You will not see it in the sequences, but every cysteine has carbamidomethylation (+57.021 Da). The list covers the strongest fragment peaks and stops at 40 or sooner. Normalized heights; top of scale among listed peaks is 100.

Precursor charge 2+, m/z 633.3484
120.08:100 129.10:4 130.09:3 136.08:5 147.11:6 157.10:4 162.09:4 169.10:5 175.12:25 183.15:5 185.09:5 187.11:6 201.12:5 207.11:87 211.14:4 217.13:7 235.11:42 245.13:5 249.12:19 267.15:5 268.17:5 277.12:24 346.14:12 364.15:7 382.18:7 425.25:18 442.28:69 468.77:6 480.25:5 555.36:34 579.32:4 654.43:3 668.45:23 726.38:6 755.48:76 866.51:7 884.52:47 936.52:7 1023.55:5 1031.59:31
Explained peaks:
m/z 120.08: F immonium
m/z 169.10: PA internal
m/z 175.12: y1
m/z 183.15: LP-CO internal
m/z 201.12: SL internal
m/z 207.11: a2
m/z 211.14: LP internal
m/z 235.11: b2
m/z 249.12: FE-CO internal
m/z 268.17: PAV internal
m/z 277.12: FE internal
m/z 346.14: FES-H2O internal
m/z 364.15: FES internal
m/z 382.18: b3
m/z 425.25: y4-NH3
m/z 442.28: y4
m/z 555.36: y5
m/z 668.45: y6
m/z 755.48: y7
m/z 866.51: y8-H2O
m/z 884.52: y8
m/z 1031.59: y9
Call: SFFESLLPAVR - firm, 99%
Molecular formula: C60H92N14O16
Precursor error: +0.5 ppm
Explained intensity: 88%
Cleavages seen: 7 of 10
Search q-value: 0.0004
Observed mass: 1264.682 Da
Stretches of unproven order: S1-F2, P8-V10

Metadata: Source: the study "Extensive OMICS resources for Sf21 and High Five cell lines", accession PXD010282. Species listed for the study: Spodoptera frugiperda and Trichoplusia ni. Recorded for this sample: strain: Sf21; material: cells; extract: tryptic peptides, high pH reversed-phase prefractionated; method: MaxQuant Andromeda peak list, HCD FTMS. Proteolysis was carried out with trypsin. The peak lists were processed by MaxQuant, which moves fragments of known charge to their 1+ m/z.